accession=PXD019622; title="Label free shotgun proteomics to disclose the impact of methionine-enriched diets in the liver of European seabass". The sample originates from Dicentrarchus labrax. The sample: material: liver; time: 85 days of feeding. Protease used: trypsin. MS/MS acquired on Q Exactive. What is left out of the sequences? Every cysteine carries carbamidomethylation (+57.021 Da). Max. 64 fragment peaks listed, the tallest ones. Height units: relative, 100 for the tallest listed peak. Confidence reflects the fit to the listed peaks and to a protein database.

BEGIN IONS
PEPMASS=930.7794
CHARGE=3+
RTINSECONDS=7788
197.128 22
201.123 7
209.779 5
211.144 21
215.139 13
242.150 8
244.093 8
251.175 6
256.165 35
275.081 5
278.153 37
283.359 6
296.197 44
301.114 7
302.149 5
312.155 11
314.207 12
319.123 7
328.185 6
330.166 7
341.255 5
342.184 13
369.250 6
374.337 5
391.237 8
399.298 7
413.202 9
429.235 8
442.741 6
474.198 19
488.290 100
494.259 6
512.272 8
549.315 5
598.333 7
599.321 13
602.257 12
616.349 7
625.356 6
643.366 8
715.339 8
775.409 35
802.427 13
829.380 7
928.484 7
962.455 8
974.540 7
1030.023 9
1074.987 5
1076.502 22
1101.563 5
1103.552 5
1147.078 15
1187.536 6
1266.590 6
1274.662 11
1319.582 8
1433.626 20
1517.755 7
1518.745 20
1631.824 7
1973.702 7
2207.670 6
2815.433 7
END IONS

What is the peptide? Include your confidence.
LTVIDTPGFGDQINNENCWQPIMK
Probability correct: 99%

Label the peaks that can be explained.
  197.128 b2-H2O
  201.123 TV internal
  211.144 PI internal
  215.139 b2
  242.150 QI internal
  244.093 DQ internal
  275.081 NC internal
  278.153 y2
  296.197 b3-H2O
  301.114 GDQ internal
  302.149 PGF internal
  312.155 IDT-H2O internal
  314.207 b3
  328.185 VID internal
  330.166 IDT internal
  342.184 PIM internal
  391.237 y3
  429.235 TVID internal
  474.198 PGFGD internal
  488.290 y4
  599.321 y5-NH3
  602.257 PGFGDQ internal
  616.349 y5
  625.356 b6-H2O
  643.366 b6
  802.427 y6
  829.380 y13-NH3(2+)
  962.455 y7
  1076.502 y8
  1187.536 y9-H2O
  1319.582 y10
  1433.626 y11

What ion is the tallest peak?
The peak at m/z 488.290 comes from y4, that is, the last 4 residues (PIMK), charge 1+.

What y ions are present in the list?
y2, y3, y4, y5, y6, y7, y8, y10 and y11.

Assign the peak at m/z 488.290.
The peak at m/z 488.290 belongs to y4, i.e. the last 4 residues (PIMK), charge 1+.